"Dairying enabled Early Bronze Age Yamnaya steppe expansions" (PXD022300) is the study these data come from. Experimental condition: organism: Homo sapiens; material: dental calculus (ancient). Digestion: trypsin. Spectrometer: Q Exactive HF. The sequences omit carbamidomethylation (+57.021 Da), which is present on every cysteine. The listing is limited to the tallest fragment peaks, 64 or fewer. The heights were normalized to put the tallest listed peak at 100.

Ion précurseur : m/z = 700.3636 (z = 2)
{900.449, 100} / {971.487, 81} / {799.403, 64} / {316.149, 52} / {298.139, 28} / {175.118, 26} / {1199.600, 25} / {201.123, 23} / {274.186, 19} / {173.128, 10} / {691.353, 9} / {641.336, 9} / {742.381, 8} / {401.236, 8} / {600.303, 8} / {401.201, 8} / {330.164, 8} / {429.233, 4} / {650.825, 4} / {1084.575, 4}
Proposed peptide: VTDLATGTSHEIR, probability 0.99
Elemental formula: C58H98N18O22
Mass error: +1.7 ppm
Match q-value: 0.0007
Measured neutral mass: 1398.713 Da
Identified fragments:
173.128  a2
175.118  y1
201.123  b2
298.139  b3-H2O
316.149  b3
330.164  int TDL
401.201  int TDLA
401.236  a4
429.233  b4
600.303  y11++
641.336  y5
650.825  y12++
691.353  precursor-H2O++
742.381  y6
799.403  y7
900.449  y8
971.487  y9
1084.575  y10
1199.600  y11